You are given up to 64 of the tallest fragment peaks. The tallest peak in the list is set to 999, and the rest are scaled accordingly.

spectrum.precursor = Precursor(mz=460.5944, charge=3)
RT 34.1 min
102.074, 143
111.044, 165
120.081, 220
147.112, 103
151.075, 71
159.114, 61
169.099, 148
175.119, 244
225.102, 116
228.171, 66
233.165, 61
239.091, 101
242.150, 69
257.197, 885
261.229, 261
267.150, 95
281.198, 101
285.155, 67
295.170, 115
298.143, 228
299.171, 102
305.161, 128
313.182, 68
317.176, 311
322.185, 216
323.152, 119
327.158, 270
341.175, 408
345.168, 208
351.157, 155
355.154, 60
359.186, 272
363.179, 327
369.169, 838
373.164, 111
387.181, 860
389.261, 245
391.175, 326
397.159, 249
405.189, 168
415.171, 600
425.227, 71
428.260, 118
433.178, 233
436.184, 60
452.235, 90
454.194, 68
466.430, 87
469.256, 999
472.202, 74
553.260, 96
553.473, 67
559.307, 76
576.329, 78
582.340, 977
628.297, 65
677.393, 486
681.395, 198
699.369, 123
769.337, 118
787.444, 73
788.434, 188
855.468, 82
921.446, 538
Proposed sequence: VKPAESSVIFFR (99%)
PTMs: none; Monoisotopic mass: 1378.7609 Da; Precursor error: +0.4 ppm; Explained intensity: 27%; Measured neutral mass: 1378.761 Da; Peptide ends: one end was not made by the enzyme; Stretches of unproven order: V1-K2, P3-E5
Peak assignments:
| m/z | ion |
|---|---|
| 120.08 | Imm-F |
| 175.12 | y(1) |
| 228.17 | b(2) |
| 305.16 | y(2)-NH3 |
| 322.19 | y(2) |
| 341.18 | b(7)-H2O++ |
| 452.24 | y(3)-NH3 |
| 469.26 | y(3) |
| 472.20 | PAESS internal |
| 582.34 | y(4) |
| 681.40 | y(5) |
| 699.37 | b(7) |
| 855.47 | y(7) |

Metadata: enzyme=trypsin.